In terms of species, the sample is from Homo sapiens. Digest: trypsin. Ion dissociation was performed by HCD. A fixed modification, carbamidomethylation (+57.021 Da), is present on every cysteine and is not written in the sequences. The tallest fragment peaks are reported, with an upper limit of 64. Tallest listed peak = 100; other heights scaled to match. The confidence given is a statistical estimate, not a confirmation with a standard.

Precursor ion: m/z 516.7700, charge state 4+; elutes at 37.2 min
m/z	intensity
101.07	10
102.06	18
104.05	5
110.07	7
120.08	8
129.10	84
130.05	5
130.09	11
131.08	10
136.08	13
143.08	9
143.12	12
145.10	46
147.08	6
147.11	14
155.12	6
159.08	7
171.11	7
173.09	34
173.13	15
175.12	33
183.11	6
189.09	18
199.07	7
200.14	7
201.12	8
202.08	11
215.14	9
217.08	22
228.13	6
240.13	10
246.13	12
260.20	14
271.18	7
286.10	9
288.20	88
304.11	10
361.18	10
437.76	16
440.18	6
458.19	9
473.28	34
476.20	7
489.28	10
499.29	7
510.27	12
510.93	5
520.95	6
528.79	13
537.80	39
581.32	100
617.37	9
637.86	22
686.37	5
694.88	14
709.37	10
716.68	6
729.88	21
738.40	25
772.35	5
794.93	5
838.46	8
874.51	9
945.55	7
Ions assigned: 102.06 (immonium E) | 131.08 (int. AS-CO) | 145.10 (a(2)) | 159.08 (int. AS) | 173.09 (b(2)) | 173.13 (int. SI-CO) | 175.12 (y(1)) | 183.11 (int. SI-H2O) | 189.09 (int. SE-CO) | 199.07 (int. SE-H2O) | 200.14 (int. NL-CO) | 201.12 (int. SI) | 202.08 (int. SN) | 217.08 (int. SE) | 228.13 (int. NL) | 286.10 (int. SES-H2O) | 304.11 (int. SES) | 361.18 (y(3)) | 437.76 (y(8)++) | 458.19 (b(5)-H2O) | 473.28 (y(9)++) | 476.20 (b(5)) | 489.28 (y(4)) | 528.79 (y(10)-H2O++) | 537.80 (y(10)++) | 581.32 (y(11)++) | 617.37 (y(5)) | 637.86 (y(12)++) | 686.37 (y(13)-NH3++) | 694.88 (y(13)++) | 729.88 (y(14)-NH3++) | 738.40 (y(14)++) | 772.35 (b(8)-H2O) | 794.93 (y(15)++) | 838.46 (y(16)++) | 874.51 (y(8)) | 945.55 (y(9))
Top hit: TASESISNLSEAGSIKKGER (prob. 0.99)
PTMs: none
Chemical formula: C84H146N26O34
Theoretical neutral mass: 2063.0495 Da
Precursor error: +0.7 ppm
Cleavages seen: 14 of 19
Protein match: CAP-Gly domain-containing linker protein 1 (CLIP1, P30622)
Organism: Homo sapiens
Neutral mass: 2063.051 Da
Residues the ladder does not order: T1-A2, S3-E4, G13-I15, G18-E19